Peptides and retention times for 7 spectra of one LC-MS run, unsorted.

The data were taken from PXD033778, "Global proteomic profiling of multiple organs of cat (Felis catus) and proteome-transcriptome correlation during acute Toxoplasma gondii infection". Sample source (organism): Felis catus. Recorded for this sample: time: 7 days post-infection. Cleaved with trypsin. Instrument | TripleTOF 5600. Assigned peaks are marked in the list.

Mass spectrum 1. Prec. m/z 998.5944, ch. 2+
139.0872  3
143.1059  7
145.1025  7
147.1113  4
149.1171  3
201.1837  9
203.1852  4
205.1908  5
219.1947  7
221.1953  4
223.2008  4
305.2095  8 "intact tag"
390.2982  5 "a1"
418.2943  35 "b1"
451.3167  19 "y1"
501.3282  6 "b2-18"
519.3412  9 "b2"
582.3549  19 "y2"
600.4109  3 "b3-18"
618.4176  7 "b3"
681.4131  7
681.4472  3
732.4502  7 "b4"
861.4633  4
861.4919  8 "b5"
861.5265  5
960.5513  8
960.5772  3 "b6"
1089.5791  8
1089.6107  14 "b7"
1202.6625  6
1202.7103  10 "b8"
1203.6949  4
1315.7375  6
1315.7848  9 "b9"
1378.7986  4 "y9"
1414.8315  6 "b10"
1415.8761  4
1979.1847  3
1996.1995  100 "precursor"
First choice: [iTRAQ8plex]-ITVNEVELLVMK[iTRAQ8plex]
Conf.: 99%
Eluted at 49.2 min

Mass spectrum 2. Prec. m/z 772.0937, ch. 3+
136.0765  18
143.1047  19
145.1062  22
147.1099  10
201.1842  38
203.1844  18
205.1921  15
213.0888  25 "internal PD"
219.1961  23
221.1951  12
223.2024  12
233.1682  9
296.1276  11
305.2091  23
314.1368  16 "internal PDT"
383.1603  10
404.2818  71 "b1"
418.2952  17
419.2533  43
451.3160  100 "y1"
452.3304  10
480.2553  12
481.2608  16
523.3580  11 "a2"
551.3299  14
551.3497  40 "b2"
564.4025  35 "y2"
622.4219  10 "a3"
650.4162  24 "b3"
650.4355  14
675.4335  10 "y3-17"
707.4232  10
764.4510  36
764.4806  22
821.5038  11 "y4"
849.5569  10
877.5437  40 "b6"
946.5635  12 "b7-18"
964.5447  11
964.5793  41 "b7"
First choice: [iTRAQ8plex]-VFVGGLSPDTSEEQIK[iTRAQ8plex]
Conf.: 99%
Eluted at 35.2 min

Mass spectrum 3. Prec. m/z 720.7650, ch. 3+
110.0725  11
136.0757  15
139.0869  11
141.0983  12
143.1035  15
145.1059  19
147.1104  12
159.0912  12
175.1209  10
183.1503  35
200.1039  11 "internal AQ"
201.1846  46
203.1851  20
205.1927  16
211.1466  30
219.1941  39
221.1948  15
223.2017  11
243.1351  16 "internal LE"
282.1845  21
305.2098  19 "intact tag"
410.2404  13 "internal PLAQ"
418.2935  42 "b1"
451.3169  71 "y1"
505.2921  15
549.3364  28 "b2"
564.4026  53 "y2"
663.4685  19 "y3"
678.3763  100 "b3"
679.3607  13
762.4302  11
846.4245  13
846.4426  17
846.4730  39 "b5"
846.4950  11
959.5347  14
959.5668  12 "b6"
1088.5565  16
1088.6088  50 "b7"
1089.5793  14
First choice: [iTRAQ8plex]-LMEPALEPLAQVLK[iTRAQ8plex]
Conf.: 99%
Eluted at 50.4 min

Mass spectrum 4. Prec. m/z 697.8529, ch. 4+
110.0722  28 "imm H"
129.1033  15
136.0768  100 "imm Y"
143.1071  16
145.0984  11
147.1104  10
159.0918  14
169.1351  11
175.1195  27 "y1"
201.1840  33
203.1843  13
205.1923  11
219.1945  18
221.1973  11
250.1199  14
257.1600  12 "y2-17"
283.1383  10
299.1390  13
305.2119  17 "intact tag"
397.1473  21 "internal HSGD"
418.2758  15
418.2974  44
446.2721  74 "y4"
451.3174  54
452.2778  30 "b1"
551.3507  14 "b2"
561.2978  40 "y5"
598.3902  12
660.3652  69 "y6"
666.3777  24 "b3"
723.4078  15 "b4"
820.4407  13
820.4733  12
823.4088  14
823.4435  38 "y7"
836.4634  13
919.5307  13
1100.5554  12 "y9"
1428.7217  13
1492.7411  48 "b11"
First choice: [iTRAQ8plex]-FVDGLM[Oxidation]IHSGDPVNYYVDTAVR
Conf.: 98%
Eluted at 43.4 min

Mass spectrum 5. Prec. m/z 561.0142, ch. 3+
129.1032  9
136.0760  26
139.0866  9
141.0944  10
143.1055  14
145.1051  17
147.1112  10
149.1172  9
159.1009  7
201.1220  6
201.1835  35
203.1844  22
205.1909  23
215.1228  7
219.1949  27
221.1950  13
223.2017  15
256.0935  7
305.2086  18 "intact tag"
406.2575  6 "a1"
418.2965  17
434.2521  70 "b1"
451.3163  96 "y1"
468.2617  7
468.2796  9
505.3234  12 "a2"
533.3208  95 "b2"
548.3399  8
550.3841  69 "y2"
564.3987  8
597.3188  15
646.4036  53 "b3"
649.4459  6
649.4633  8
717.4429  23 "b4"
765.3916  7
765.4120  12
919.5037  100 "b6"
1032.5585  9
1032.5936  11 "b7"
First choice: [iTRAQ8plex]-EVLASDLVVK[iTRAQ8plex]
Conf.: 99%
Eluted at 34.0 min

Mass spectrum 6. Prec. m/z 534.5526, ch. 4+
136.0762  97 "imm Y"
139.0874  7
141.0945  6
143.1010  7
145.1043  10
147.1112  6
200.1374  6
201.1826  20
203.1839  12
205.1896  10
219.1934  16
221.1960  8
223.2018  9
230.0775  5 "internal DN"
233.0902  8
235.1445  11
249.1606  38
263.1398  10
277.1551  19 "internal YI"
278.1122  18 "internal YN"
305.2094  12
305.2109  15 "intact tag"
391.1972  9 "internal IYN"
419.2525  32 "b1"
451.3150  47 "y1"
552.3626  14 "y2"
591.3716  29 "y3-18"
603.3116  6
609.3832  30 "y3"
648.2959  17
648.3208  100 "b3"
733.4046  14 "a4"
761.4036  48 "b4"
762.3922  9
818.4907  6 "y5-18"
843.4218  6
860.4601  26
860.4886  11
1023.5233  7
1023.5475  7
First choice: [iTRAQ8plex]-NDNLVYIYNLGTK[iTRAQ8plex]
Conf.: 99%
Eluted at 39.0 min

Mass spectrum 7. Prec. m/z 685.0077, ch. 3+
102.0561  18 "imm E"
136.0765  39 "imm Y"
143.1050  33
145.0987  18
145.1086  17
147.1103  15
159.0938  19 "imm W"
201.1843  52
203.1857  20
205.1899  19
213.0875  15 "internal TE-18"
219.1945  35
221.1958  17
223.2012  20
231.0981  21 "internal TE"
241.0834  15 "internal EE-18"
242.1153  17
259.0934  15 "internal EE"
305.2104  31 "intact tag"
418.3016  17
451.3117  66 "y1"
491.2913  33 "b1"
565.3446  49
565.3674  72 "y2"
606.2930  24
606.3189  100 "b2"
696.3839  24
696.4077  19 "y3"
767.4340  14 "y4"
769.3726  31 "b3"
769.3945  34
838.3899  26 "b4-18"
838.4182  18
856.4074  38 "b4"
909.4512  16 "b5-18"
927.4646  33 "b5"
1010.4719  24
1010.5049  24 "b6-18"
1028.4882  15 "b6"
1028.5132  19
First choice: [iTRAQ8plex]-WDYSATEEAMNK[iTRAQ8plex]
Conf.: 99%
Eluted at 31.4 min